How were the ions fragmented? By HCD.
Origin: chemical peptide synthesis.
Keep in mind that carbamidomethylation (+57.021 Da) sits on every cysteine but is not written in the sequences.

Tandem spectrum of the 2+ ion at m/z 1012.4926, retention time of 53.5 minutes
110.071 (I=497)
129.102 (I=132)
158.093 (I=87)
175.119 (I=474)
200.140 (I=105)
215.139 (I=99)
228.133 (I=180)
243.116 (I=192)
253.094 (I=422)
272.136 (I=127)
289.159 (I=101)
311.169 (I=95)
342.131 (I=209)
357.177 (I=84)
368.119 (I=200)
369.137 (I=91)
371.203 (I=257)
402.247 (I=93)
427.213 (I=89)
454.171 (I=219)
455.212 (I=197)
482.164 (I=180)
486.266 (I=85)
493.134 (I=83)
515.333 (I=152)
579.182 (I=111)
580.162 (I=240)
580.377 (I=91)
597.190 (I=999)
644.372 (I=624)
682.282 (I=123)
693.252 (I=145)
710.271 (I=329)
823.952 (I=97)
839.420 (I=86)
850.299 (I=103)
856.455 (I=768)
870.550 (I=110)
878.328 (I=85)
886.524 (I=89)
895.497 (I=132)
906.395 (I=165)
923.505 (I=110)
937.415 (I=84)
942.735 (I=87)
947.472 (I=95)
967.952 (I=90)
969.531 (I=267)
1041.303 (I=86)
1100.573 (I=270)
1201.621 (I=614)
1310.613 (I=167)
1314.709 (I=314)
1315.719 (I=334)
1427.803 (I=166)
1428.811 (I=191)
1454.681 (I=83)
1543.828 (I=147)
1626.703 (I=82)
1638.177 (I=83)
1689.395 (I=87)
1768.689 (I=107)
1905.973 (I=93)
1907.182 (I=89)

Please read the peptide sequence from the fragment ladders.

Precursor m/z 1012.4926 at 2+ works out to 2022.971 Da neutral mass.

Take water plus a proton (19.018) as the start and read the y series from the C-terminus:
y1 175.119: +156.101 = R
y2 289.159: +114.040 = N
y3 402.247: +113.088 = L/I
y4 515.333: +113.086 = L/I
y5 644.372: +129.039 = E
y7 856.455: +212.083 = a gap that could be D + P
y8 969.531: +113.076 = L/I
y9 1100.573: +131.042 = M
y10 1201.621: +101.048 = T
y11 1314.709: +113.088 = L/I
y12 1427.803: +113.094 = L/I
Difference between MH+ and the last y ion: 596.17 = an unread stretch

Series: b; read from: N-terminus; start: a proton (1.007):
b(n) 482.164: +481.157 = an unread stretch
b(n) 597.190: +115.026 = D
b(n) 710.271: +113.081 = L/I

These singly charged ions give only part of the sequence: [gap 481.157]DLLTML[gap 212.083]ELLNR. Read L as L or I.

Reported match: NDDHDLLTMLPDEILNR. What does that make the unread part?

Gap 481.157 -> NDDH (481.156)
Gap 212.083 -> PD (212.080)
Peptide mass: 2022.968 Da (calculated).

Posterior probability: 99%
Ions assigned: y1 = 175.119; y2 = 289.159; y3 = 402.247; y4 = 515.333; y5 = 644.372; y7 = 856.455; y8 = 969.531; y9 = 1100.573; y10 = 1201.621; y11 = 1314.709; y12 = 1427.803; b4 = 482.164; b5 = 597.190; b6 = 710.271; y1-17 = 158.093; y2-17 = 272.136; y7-17 = 839.420; b5-18 = 579.182; b5-17 = 580.162; b6-17 = 693.252; b8-18 = 906.395; a4 = 454.171; a6 = 682.282; internal-LN-28 = 200.140; internal-LT = 215.139; internal-LN = 228.133; internal-DH = 253.094; internal-PDE = 342.131; internal-DDH = 368.119; internal-LPDE = 455.212; Imm-H = 110.071; y11 iso1 = 1315.719; y12 iso1 = 1428.811